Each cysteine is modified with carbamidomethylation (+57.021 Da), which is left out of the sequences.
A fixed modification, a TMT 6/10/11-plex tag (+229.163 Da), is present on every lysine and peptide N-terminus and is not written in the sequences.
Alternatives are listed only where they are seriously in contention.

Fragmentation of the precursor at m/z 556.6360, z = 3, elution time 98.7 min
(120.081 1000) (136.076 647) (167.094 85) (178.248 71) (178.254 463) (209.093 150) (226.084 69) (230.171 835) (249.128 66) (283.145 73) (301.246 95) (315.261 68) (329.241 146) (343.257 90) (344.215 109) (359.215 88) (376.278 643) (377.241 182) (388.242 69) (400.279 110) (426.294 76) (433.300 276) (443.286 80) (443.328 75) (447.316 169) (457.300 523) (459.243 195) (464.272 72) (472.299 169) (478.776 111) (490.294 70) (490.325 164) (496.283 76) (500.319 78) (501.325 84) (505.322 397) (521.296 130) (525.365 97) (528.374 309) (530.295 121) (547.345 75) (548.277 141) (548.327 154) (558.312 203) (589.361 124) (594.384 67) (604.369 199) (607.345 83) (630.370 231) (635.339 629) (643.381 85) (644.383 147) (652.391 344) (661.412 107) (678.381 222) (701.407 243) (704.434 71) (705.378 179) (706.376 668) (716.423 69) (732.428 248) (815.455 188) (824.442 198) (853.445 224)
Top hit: FSGNAFYFEK, high, 99%
Chemical formula: C75[13C]8H116N14[15N]2O20
Protein match: lipoate--protein ligase (Dhaf_2894, B8FYJ4)
Residues: 134-143
Protein's organism: Desulfitobacterium hafniense
Residues whose order the peaks leave open: none
Explained peaks:
(120.081 1000)[imm. F] (136.076 647)[imm. Y] (167.094 85)[none] (178.248 71)[none] (178.254 463)[none] (209.093 150)[none] (226.084 69)[none] (230.171 835)[whole tag] (249.128 66)[none] (283.145 73)[none] (301.246 95)[none] (315.261 68)[none] (329.241 146)[none] (343.257 90)[none] (344.215 109)[none] (359.215 88)[none] (376.278 643)[y1] (377.241 182)[b1] (388.242 69)[none] (400.279 110)[none] (426.294 76)[none] (433.300 276)[none] (443.286 80)[none] (443.328 75)[none] (447.316 169)[none] (457.300 523)[none] (459.243 195)[none] (464.272 72)[b2] (472.299 169)[none] (478.776 111)[none] (490.294 70)[none] (490.325 164)[none] (496.283 76)[none] (500.319 78)[none] (501.325 84)[none] (505.322 397)[y2] (521.296 130)[b3] (525.365 97)[none] (528.374 309)[none] (530.295 121)[none] (547.345 75)[none] (548.277 141)[none] (548.327 154)[none] (558.312 203)[none] (589.361 124)[none] (594.384 67)[none] (604.369 199)[none] (607.345 83)[a4] (630.370 231)[none] (635.339 629)[b4] (643.381 85)[none] (644.383 147)[none] (652.391 344)[y3] (661.412 107)[none] (678.381 222)[a5] (701.407 243)[none] (704.434 71)[none] (705.378 179)[none] (706.376 668)[b5] (716.423 69)[none] (732.428 248)[none] (815.455 188)[y4] (824.442 198)[none] (853.445 224)[b6]

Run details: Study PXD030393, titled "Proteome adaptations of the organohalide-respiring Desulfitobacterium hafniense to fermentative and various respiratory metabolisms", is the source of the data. The sample originates from Desulfitobacterium hafniense DCB-2. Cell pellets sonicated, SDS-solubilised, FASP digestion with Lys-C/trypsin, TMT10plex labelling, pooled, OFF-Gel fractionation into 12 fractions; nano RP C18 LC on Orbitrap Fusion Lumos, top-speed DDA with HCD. The sample: strain: DCB-2; material: cells; extract: OFF-Gel peptide fraction; fraction: 07. Protein cleavage by trypsin. MS2 spectra: HCD, acquired on Orbitrap Fusion Lumos.